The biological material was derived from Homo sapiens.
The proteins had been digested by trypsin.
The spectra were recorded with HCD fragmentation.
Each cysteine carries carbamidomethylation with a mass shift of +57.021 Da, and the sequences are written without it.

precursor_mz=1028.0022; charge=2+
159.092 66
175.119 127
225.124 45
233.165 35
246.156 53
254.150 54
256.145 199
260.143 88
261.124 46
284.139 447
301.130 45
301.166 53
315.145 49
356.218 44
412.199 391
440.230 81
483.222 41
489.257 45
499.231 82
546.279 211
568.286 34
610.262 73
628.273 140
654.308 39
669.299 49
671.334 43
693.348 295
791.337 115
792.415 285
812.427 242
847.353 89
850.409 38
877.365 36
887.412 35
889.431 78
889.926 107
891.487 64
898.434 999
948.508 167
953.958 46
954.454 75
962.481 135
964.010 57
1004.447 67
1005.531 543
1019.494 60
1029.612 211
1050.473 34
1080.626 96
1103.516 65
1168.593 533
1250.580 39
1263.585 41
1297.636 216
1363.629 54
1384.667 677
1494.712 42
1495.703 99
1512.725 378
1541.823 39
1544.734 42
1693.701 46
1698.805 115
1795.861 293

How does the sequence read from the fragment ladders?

Precursor: m/z 1028.0022; charge: 2+; neutral mass: 2053.990 Da.

Beginning at water plus a proton (19.018), read the y ions from the C-terminus:
y1 175.119: +156.101 = R
y2 246.156: +71.037 = A
y4 489.257: +243.101 = a gap, perhaps D + Q, or E + N, or G + W
y5 546.279: +57.022 = G
y6 693.348: +147.069 = F
y7 792.415: +99.067 = V
y8 891.487: +99.072 = V
y9 948.508: +57.021 = G
y10 1005.531: +57.023 = G
y11 1168.593: +163.062 = Y
y12 1297.636: +129.043 = E
y13 1384.667: +87.031 = S
y14 1512.725: +128.058 = Q
y15 1698.805: +186.080 = W
y16 1795.861: +97.056 = P
From the final y ion to the full peptide (MH+): 259.14 = a gap, perhaps K + M

Here is the b series, read from the N-terminus and starting from a proton (1.007):
b2 260.143: +259.136 = a gap, perhaps K + M
b(n) 671.334: +411.191 = a gap of unknown composition
b(n) 887.412: +216.078 = a gap, perhaps D + T, or E + S
b(n) 1050.473: +163.061 = Y
b(n) 1263.585: +213.112 = a gap, perhaps G + R, or N + V

Putting the steps together: [gap 259.136]PWQSEYGGVVFG[gap 243.101]AR. This is not a full sequence.

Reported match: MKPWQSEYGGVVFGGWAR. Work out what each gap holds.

259.136: MK, 259.135 by calculation
243.101: GW, 243.101 by calculation
Its calculated mass is 2053.983 Da, and the precursor gives 2053.990.

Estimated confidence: high
Marked peaks: 898.43: y16²⁺, 1384.67: y13, 1005.53: y10, 1168.59: y11, 284.14: int PW, 412.20: int PWQ, 1512.73: y14, 693.35: y6, 1795.86: y16, 792.42: y7, 1297.64: y12, 546.28: y5, 256.15: int PW-CO, 948.51: y9, 628.27: int PWQSE, 962.48: y17²⁺, 175.12: y1, 791.34: int PWQSEY, 1698.81: y15, 889.93: y16-NH3²⁺, 1495.70: y14-NH3, 260.14: b2, 499.23: int PWQS, 889.43: y16-H2O²⁺, 954.45: y17-NH3²⁺ isotope, 159.09: imm(W), 891.49: y8, 1019.49: precursor-NH3²⁺, 246.16: y2, 315.15: int WQ, 953.96: y17-NH3²⁺, 301.13: int GGW, 489.26: y4, 671.33: b5, 1494.71: y14-H2O, 1263.59: b11, 654.31: b5-NH3, 887.41: b7, 1050.47: b8